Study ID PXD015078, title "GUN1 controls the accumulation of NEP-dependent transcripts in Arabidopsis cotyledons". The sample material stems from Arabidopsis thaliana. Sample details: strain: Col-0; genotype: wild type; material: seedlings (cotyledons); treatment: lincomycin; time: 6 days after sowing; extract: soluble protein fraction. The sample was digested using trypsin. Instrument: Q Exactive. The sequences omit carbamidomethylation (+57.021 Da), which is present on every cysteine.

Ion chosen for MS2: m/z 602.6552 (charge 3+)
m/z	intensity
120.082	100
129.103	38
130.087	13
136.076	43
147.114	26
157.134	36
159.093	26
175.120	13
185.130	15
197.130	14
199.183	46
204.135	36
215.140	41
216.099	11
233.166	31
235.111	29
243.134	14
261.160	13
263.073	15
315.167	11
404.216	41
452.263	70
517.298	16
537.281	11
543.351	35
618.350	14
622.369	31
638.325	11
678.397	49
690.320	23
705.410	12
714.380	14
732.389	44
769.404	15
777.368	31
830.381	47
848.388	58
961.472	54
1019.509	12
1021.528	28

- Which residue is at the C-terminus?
  That is lysine (K).

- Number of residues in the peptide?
  Its length is 17 residues.

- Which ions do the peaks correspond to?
  y1-H2O	129.103
y1-NH3	130.087
y1	147.114
y2	204.135
y3-H2O	315.167
y4	404.216
y5	517.298
y6	618.350
b6	690.320
y7-H2O	714.380
y7	732.389
b7	777.368
b8-H2O	830.381
b8	848.388
b9	961.472

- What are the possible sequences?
  1. (pyro)-QAEQIHSAIINTIAEGK, confident

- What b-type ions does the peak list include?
  b6, b7, b8 and b9.

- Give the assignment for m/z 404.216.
  At m/z 404.216 the ion is y4, which denotes the last 4 residues (AEGK), charge 1+.

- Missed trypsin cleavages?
  There are none.

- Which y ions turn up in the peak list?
  y1, y2, y4, y5, y6 and y7.